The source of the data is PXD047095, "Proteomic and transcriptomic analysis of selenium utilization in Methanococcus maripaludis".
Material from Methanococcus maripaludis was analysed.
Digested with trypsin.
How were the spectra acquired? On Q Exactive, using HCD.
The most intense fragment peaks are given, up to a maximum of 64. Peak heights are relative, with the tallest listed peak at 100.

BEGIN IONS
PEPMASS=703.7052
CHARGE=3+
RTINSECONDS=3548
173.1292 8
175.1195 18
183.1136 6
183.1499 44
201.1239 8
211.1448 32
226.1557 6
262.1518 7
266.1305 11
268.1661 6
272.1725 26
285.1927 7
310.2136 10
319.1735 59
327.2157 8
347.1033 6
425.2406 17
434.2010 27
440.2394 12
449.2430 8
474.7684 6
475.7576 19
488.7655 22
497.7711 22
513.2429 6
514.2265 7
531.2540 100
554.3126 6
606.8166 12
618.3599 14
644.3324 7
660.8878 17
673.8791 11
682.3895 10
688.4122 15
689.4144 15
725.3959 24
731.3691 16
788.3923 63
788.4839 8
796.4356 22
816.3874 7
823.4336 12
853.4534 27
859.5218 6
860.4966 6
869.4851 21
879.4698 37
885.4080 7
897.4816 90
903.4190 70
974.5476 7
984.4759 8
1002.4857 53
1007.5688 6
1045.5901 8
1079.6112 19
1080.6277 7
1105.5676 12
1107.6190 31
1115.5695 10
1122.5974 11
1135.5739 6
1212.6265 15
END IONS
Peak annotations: 173.13 int(SL-28), 175.12 y1, 183.11 int(SL-18), 183.15 int(PI-28), 201.12 int(SL), 211.14 int(PI), 262.15 y2, 266.13 y5^2, 310.21 int(PIV), 319.17 y3, 327.22 b3, 425.24 int(PIVD), 434.20 y4, 440.24 b9-18^2, 449.24 b9^2, 488.77 b10-18^2, 497.77 b10^2, 513.24 y5-18, 514.23 y5-17, 531.25 y5, 554.31 b11^2, 606.82 y12^2, 644.33 y6, 725.40 b7, 731.37 y7, 788.39 y8, 796.44 b8, 869.49 a9, 879.47 b9-18, 885.41 y9-18, 897.48 b9, 903.42 y9, 984.48 y10-18, 1002.49 y10, 1107.62 b11, 1115.57 y11, 1212.63 y12
Leading candidate: IGRPVSDATPIVDGSLPDGSR
Assignment confidence: firm
PTMs: none
Molecular formula: C89H149N27O32
Share of listed intensity explained: 75%
Bond coverage: 15 of 20
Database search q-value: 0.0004